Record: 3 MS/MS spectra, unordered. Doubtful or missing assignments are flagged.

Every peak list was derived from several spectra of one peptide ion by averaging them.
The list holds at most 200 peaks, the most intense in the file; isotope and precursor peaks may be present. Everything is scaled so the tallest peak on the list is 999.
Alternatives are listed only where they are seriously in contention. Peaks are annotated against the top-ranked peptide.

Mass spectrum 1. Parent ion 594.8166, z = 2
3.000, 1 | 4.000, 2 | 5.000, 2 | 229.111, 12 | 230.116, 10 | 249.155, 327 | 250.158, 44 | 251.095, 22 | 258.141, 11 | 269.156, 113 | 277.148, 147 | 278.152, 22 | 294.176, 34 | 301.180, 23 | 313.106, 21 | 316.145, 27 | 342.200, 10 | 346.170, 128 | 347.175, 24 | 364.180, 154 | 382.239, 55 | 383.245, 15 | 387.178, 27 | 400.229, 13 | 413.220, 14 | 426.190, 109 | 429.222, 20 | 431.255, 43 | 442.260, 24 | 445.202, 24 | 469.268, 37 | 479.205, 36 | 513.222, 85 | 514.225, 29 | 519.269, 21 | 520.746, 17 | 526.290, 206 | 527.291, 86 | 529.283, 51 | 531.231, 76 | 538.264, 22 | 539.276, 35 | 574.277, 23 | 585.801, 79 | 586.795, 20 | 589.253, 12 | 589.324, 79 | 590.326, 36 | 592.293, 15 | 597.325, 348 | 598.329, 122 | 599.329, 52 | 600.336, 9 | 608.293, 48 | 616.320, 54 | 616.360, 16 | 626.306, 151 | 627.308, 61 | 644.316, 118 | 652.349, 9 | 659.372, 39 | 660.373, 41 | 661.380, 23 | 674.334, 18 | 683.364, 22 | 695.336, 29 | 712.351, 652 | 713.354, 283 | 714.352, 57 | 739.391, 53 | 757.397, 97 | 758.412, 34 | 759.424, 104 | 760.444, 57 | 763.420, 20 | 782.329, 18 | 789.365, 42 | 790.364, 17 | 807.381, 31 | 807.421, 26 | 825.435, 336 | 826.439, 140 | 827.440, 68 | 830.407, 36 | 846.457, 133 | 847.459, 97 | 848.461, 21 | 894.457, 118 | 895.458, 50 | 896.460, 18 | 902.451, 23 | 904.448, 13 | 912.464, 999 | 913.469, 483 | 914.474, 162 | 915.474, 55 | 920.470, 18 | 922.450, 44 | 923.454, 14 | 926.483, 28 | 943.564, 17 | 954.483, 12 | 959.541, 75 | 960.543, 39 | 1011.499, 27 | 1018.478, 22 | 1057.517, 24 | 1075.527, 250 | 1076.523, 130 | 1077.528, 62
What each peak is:
y2 +IH: 269.156
y3 +I: 382.239
y4 +S: 469.268
y5 +G: 526.290
y6 +A: 597.325
y7 +D: 712.351
y8 +L: 825.435
y8^2: 413.220
y9 +S: 912.464
y10 +Y: 1075.527
y10^2: 538.264
b2 +LY: 277.148
b3 +S: 364.180
b5 +LD: 592.293
b8 +AGS: 807.381
b9 +I: 920.470
y8-18: 807.421
y9-18: 894.457
y10-18: 1057.517
b3-18: 346.170
b5-18: 574.277
b8-18: 789.365
b9-18: 902.451
a2: 249.155
parent-18^2: 585.801
int(LD): 229.111
int(YS): 251.095
int(GSI): 258.141
int(SLD): 316.145
int(SLDA): 387.178
int(YSLD): 479.205
a2 M+1: 250.158
b2 M+1: 278.152
b3-18 M+1: 347.175
y3 M+1: 383.245
y5 M+1: 527.291
y6 M+1: 598.329
y6 M+2: 599.329
y6 M+3: 600.336
y7 M+1: 713.354
y7 M+2: 714.352
b8-18 M+1: 790.364
y8 M+1: 826.439
y8 M+2: 827.440
y9-18 M+1: 895.458
y9-18 M+2: 896.460
y9 M+1: 913.469
y9 M+2: 914.474
y9 M+3: 915.474
y10 M+1: 1076.523
y10 M+2: 1077.528
Best hit: LYSLDAGSIIH (prob. 0.99)
Monoisotopic mass: 1187.6186 Da; Share of listed intensity explained: 72%; Bond coverage: 9 of 10

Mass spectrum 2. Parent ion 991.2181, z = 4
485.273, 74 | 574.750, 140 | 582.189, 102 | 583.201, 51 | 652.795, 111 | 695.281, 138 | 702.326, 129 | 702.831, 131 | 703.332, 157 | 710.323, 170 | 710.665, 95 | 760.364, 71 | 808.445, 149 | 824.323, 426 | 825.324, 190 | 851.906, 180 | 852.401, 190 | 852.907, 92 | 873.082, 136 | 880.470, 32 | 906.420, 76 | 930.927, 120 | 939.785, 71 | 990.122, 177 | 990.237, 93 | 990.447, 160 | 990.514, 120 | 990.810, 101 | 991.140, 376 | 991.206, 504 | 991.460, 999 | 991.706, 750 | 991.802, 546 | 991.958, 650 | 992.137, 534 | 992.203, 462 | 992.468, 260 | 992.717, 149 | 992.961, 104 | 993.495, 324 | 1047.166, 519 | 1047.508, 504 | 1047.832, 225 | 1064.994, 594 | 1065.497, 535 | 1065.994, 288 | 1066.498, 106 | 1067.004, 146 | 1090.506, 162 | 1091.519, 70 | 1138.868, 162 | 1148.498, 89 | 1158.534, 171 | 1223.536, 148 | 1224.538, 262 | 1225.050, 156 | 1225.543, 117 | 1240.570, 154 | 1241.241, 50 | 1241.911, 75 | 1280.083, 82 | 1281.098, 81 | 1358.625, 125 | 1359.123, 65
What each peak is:
y18^2: 1064.994
y18^3: 710.323
y21^2 +DAM: 1223.536
y22^2 +L: 1280.083
y30^3: 1138.868
b6: 695.281
b7 +E: 824.323
b10 +PQV: 1148.498
parent^4: 991.206
y18^3 M+1: 710.665
b7 M+1: 825.324
parent^4 M+1: 991.460
parent^4 M+2: 991.706
parent^4 M+3: 991.958
y18^2 M+1: 1065.497
y18^2 M+2: 1065.994
y18^2 M+3: 1066.498
Best hit: MIDMGFEPQVVGVLDAMPSSNLKPENEDEELDEKR (prob. 0.60)

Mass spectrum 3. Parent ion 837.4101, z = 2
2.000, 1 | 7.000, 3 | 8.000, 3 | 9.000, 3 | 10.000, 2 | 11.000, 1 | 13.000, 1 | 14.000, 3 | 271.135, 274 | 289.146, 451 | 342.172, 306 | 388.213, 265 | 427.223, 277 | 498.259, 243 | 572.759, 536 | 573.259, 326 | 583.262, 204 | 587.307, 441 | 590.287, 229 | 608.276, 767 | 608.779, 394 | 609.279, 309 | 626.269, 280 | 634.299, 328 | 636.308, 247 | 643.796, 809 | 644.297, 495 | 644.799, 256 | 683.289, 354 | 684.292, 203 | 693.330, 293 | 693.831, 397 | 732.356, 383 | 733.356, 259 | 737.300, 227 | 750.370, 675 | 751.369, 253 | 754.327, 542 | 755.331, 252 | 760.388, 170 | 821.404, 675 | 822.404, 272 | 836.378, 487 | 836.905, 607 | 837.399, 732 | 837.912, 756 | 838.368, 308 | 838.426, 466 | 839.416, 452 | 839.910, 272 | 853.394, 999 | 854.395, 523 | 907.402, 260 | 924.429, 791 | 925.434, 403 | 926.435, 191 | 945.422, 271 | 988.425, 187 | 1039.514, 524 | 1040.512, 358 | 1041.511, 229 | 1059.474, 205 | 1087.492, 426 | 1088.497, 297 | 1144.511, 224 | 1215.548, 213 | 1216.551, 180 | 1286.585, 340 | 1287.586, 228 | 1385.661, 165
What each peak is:
y3 +QAA: 289.146
y4 +V: 388.213
y7 +GAA: 587.307
y8 +Y: 750.370
y9 +A: 821.404
b3 +NIN: 342.172
b6 +PDE: 683.289
b7 +A: 754.327
b8 +V: 853.394
b9 +A: 924.429
b10 +Y: 1087.492
b11 +G: 1144.511
b12 +A: 1215.548
b13 +A: 1286.585
b14 +V: 1385.661
y3-18: 271.135
b7-17: 737.300
b9-17: 907.402
parent^2: 837.399
int(PDEAVA): 583.262
b6 M+1: 684.292
y8 M+1: 751.369
b7 M+1: 755.331
y9 M+1: 822.404
parent^2 M+1: 837.912
parent^2 M+2: 838.426
b8 M+1: 854.395
b9 M+1: 925.434
b9 M+2: 926.435
b10 M+1: 1088.497
b12 M+1: 1216.551
b13 M+1: 1287.586
Best hit: NINPDEAVAYGAAVQAA (prob. 0.99)
Monoisotopic mass: 1672.8057 Da; Share of listed intensity explained: 54%; Bond coverage: 10 of 16

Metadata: Species of origin: Zea mays. Fragmentation mode: CID.